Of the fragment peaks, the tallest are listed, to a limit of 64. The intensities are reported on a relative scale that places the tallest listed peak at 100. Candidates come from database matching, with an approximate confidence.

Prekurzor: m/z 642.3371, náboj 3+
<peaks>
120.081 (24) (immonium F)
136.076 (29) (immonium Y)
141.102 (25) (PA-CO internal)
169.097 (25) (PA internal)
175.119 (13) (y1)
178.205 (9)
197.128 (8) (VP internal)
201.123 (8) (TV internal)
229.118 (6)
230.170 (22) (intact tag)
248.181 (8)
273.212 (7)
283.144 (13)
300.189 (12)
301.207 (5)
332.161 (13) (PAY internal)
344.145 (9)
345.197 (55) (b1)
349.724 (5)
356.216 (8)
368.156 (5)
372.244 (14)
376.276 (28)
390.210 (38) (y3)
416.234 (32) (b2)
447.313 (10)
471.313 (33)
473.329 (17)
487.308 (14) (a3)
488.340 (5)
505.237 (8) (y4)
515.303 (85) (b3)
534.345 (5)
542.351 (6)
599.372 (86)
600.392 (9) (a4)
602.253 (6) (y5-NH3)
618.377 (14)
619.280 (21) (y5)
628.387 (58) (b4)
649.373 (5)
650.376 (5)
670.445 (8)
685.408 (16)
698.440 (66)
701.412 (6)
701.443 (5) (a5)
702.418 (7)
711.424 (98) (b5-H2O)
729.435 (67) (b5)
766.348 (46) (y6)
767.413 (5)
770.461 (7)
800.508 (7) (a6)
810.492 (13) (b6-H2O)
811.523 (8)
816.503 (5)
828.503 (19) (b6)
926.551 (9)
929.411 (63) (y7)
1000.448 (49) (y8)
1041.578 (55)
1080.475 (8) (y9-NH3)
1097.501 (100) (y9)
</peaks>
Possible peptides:
* (tmt)-N(deam)AVITVPAYFNDSQR 99%
Modified residues: a TMT 6/10/11-plex tag on the N-terminus and deamidation on N1; Molecular formula: C83[13C]4H134N21[15N]O27; Calculated monoisotopic mass: 1923.9893 Da; Intensity explained: 66%; Observed mass: 1923.989 Da

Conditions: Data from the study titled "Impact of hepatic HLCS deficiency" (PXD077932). The sample was taken from Mus musculus. Sample conditions: run type: fraction series; material: liver; genotype: Hlcs floxed; time: 24 h fasted; tmt mix: eGFP-injected control and iCre-injected Hlcs liver knockout; fraction: 1. Enzyme used for proteolysis: trypsin. Acquisition: HCD on Orbitrap Fusion Lumos.